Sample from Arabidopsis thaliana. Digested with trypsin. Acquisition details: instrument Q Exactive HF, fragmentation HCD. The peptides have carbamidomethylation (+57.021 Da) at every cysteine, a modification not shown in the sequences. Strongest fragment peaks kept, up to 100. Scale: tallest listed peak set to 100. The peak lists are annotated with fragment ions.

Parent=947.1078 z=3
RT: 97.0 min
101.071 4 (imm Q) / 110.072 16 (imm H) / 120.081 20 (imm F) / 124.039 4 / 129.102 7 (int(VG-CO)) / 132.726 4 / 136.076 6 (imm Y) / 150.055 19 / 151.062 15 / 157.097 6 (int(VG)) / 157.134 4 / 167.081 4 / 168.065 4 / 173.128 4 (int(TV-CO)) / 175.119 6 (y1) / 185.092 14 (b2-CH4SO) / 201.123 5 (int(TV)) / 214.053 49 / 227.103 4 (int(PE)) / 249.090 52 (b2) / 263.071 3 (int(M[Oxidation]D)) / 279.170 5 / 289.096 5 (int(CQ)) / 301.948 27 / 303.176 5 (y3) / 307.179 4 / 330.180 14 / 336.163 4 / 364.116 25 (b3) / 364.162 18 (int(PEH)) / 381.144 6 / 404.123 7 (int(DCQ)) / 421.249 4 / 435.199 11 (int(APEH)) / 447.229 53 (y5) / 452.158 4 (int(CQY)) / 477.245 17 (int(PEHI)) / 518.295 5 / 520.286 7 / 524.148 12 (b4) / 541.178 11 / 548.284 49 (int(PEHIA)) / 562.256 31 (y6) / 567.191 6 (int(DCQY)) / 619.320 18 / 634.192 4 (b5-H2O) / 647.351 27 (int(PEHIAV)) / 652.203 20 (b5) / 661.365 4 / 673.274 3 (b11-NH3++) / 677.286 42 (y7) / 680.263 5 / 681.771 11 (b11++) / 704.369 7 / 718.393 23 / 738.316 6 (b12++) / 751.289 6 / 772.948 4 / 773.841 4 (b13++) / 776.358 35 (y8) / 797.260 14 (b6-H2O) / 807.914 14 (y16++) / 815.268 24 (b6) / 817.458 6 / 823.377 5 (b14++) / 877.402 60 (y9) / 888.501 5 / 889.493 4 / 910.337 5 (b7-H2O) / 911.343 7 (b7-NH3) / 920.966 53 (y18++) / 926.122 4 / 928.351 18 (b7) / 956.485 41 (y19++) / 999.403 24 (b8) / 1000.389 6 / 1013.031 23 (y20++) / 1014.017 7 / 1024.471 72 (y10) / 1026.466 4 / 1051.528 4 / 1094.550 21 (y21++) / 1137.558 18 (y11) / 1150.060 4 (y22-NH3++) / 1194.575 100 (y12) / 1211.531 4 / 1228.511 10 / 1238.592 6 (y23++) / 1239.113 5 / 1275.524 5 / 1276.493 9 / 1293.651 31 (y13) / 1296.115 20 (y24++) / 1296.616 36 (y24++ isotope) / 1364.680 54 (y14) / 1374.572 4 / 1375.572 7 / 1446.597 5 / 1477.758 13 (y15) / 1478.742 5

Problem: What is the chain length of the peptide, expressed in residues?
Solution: Residues: 26.

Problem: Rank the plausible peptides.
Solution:
1) TM[Oxidation]DCQYIAPEHIAVGLFTVDDGSAGR - 0.99

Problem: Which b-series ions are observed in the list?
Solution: b2, b3, b4, b5, b6, b7, b8, b11, b12, b13 and b14.

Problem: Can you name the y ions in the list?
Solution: y1, y3, y5, y6, y7, y8, y9, y10, y11, y12, y13, y14, y15, y16, y18, y19, y20, y21, y23 and y24.

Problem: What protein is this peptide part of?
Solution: Chaperone protein ClpD, chloroplastic (CLPD, P42762), residues 185 to 210; the same sequence is also encoded elsewhere (other genes: 2).